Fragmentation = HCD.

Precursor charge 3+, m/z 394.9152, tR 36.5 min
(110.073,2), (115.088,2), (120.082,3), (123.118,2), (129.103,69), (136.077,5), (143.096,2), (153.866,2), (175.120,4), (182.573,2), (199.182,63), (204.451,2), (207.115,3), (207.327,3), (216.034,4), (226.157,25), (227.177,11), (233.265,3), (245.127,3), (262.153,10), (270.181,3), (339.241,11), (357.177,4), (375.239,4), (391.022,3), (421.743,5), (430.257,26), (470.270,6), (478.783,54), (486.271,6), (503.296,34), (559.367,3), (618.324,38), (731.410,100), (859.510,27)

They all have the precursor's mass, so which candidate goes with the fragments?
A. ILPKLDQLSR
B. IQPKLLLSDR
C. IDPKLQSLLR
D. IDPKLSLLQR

ILPKLDQLSR, candidate A. Matched ions (b and y): 10 for A, 1 for B, 1 for C and 1 for D.

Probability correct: 0.99
Explained peaks: 731.410 (y6) | 199.182 (a2) | 478.783 (y8(2+)) | 618.324 (y5) | 503.296 (y4) | 859.510 (y7) | 430.257 (y7(2+)) | 226.157 (int. PK) | 339.241 (int. LPK) | 227.177 (b2) | 262.153 (y2) | 486.271 (y4-NH3) | 470.270 (y8-NH3(2+)) | 421.743 (y7-NH3(2+)) | 375.239 (y3) | 175.120 (y1) | 245.127 (y2-NH3)